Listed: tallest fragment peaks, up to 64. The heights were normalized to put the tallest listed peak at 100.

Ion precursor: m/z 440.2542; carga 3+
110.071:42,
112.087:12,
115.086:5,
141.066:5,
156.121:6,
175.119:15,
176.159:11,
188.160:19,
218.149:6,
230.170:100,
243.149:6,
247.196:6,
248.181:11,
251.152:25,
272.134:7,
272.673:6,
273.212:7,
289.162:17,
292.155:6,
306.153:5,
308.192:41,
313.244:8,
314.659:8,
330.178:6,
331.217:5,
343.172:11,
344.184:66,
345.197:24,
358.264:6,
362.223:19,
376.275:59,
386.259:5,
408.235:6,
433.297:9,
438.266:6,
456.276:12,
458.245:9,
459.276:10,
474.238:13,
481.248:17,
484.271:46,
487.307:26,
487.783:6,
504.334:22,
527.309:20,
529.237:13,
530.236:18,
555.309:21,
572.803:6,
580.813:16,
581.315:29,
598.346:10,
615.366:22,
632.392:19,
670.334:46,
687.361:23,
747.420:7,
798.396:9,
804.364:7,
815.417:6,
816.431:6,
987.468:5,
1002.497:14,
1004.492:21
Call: (tmt)-DRADQQK(tmt)
Reliability: near certain
Runners-up: nothing close
Modified residues: a TMT 6/10/11-plex tag on the N-terminus and a TMT 6/10/11-plex tag on K7
Mass error: +0.1 ppm
Source protein: WASH complex subunit 5 (WASHC5, Q12768)
Organism: Homo sapiens
Precursor neutral mass: 1317.741 Da
Ion assignments: tag ion (230.170); b4++ (344.184); y1 (376.275); b4-NH3 (670.334); b2-NH3 (484.271); y2-NH3 (487.307); b2++ (251.152); b1 (345.197); b4 (687.361); y2 (504.334); y3-NH3 (615.366); b3-NH3 (555.309); y3 (632.392); imm(R-NH3) (112.087); RAD internal (343.172); b5-NH3 (798.396); y4 (747.420); y1-H2O (358.264); b5 (815.417); y6++ (487.783)

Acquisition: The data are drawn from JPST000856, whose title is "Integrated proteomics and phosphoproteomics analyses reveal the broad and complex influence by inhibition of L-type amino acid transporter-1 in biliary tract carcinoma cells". Sampled organism(s): Homo sapiens. Recorded for this sample: strain: KKU-100; material: biliary tract cancer cells; extract: whole proteome. The protease used was trypsin. For these measurements the instrument was Q Exactive.